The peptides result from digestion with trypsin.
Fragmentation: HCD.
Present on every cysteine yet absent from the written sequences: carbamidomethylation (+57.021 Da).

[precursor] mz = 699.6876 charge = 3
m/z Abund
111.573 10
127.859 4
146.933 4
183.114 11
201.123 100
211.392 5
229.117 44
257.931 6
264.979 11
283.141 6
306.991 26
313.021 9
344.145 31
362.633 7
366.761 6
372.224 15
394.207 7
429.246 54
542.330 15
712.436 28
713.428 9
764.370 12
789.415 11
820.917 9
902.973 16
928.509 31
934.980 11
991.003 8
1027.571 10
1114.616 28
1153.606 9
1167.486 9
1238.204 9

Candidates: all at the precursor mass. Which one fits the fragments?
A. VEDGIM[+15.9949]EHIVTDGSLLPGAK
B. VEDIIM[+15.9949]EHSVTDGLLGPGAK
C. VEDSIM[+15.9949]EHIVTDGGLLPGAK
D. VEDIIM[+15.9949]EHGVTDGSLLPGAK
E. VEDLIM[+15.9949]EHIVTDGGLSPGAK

It's B: VEDIIM[+15.9949]EHSVTDGLLGPGAK.

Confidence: 0.99
Peak assignments: 201.123 = a(2), 429.246 = y(5), 229.117 = b(2), 928.509 = y(10), 344.145 = b(3), 712.436 = y(8), 1114.616 = y(12), 902.973 = y(18)-64^2, 372.224 = y(4), 542.330 = y(6), 764.370 = y(15)^2, 934.980 = y(18)^2, 1027.571 = y(11), 820.917 = y(16)^2, 283.141 = GPGA internal